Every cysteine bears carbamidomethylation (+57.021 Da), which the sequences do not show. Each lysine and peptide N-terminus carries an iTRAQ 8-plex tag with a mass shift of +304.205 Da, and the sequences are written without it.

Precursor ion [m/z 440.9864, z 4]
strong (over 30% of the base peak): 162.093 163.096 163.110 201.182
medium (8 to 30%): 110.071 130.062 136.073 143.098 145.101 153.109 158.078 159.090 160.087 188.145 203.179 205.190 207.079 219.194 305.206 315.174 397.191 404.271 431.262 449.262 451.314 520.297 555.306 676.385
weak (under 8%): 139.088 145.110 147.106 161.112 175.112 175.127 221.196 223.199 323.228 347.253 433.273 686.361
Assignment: HEDTNLASSTLLR, low; RACAVGRAACAHR with an M+1 precursor, very low
Observed mass: 1759.916 Da
Assignments (top candidate): 110.07 -> immonium H, 676.39 -> y6

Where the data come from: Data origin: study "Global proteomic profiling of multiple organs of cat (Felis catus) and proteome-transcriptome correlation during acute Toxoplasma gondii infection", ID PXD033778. The material is from Felis catus. Sample details: time: 7 days post-infection. For digestion, trypsin was used. The peptides were measured on TripleTOF 5600.